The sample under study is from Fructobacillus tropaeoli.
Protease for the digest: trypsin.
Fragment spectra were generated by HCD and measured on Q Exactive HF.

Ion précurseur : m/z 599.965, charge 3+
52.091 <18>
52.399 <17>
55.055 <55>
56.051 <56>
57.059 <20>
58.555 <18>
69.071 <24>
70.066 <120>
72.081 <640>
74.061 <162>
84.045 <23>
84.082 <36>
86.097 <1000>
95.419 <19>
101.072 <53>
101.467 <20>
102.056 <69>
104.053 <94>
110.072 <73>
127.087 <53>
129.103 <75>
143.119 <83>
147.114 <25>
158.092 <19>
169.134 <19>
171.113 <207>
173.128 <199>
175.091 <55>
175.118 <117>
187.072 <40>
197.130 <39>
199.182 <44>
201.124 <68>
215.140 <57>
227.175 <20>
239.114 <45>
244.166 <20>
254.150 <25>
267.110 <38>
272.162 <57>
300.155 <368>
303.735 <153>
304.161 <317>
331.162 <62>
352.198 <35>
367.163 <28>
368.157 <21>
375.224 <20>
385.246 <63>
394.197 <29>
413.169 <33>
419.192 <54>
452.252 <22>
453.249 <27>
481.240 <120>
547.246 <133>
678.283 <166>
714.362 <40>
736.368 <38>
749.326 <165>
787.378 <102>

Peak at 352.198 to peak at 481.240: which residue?
Gap of 129.042 observed, consistent with residue mass 129.043 for glutamate (E).

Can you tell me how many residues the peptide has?
Peptide length = 16 residues.

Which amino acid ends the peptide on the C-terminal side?
Arginine (R)

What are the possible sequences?
LTHEPTGITVAMQDER
Probability: 99%
Lower-ranked matches: none

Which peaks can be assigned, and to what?
- y1, 175.118
- y2, 304.161
- y3, 419.192
- y4, 547.246
- y5, 678.283
- y6, 749.326
- b2, 215.140
- b3, 352.198
- b4, 481.240
- b7, 736.368
- y1-NH3, 158.092
- b2-H2O, 197.130
- a4, 453.249
- int(GI-CO), 143.119
- int(GI), 171.113
- int(TV-CO), 173.128
- int(TV), 201.124
- int(TH), 239.114
- int(TGI-H2O), 254.150
- int(HE), 267.110
- int(TGI), 272.162
- int(THE), 368.157
- int(ITVA), 385.246
- imm(P), 70.066
- imm(V), 72.081
- imm(T), 74.061
- imm(E-H2O), 84.045
- imm(L/I), 86.097
- imm(Q), 101.072
- imm(E), 102.056
- imm(M), 104.053
- imm(H), 110.072

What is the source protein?
Peptide chain release factor 1 (prfA, A0A3F3HEV7), residues 246 to 261.